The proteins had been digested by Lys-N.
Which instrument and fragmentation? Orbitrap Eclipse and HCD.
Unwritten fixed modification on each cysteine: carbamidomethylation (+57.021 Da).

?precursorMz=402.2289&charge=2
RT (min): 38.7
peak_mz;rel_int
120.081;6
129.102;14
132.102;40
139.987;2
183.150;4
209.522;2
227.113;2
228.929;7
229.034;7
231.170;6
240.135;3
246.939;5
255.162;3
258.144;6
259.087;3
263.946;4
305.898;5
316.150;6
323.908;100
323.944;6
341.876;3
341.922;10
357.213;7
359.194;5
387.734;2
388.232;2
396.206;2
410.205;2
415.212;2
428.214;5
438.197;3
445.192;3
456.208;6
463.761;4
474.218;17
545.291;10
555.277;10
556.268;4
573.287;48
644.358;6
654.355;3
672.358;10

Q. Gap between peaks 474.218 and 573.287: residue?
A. The step is 99.069; valine (V) has residue mass 99.068 and matches it.

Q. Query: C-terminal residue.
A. That is leucine or isoleucine (L/I).

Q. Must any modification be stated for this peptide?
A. Negative.

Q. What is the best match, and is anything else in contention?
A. KETDVVL [95%]

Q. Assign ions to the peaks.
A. 132.102: y1 +L | 231.170: y2 +V | 258.144: b2 +KE | 359.194: b3 +T | 474.218: b4 +D | 573.287: b5 +V | 672.358: b6 +V | 240.135: b2-H2O | 456.208: b4-H2O | 555.277: b5-H2O | 545.291: a5 | 644.358: a6 | 316.150: int TDV | 445.192: int ETDV

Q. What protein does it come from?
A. A-kinase anchor protein 12 (AKAP12, Q02952), residues 1088 to 1094.

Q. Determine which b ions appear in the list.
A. b2, b3, b4, b5 and b6.

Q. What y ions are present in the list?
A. y1 and y2.